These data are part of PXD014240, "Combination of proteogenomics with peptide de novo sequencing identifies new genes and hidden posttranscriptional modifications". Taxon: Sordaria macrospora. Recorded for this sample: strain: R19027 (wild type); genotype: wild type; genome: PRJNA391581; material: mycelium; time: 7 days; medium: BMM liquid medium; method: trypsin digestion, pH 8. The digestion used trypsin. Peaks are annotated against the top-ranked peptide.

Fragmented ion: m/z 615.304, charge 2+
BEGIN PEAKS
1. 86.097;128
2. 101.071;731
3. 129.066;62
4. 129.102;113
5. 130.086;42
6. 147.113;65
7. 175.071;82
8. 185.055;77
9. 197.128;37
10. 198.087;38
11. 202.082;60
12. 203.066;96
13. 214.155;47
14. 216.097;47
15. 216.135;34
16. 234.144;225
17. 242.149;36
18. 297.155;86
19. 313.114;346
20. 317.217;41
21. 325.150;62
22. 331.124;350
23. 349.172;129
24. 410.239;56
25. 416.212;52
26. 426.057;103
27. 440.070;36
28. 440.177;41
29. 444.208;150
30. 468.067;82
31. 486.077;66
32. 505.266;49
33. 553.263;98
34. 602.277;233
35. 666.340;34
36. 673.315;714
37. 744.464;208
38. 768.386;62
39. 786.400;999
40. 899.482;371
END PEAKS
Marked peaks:
ion	m/z
imm L/I	86.097
imm Q	101.071
y(1)-18	129.102
y(1)-17	130.086
y(1)	147.113
a(2)	175.071
b(2)-18	185.055
internal-SQ-18	198.087
b(2)	203.066
internal-QI-28	214.155
internal-SQ	216.097
y(2)-18	216.135
y(2)	234.144
internal-QI	242.149
b(3)-18	313.114
internal-AN[-17.0265]GV	325.150
b(3)	331.124
y(3)	349.172
a(4)	416.212
b(4)	444.208
y(5)	505.266
y(6)	602.277
y(7)	673.315
y(8)-18	768.386
y(8)	786.400
y(9)	899.482
Best hit: DSQILAN[-17.0265]GVDSK (prob. 75%) or another sequence or form (prob. 25%)
Measured neutral mass: 1228.593 Da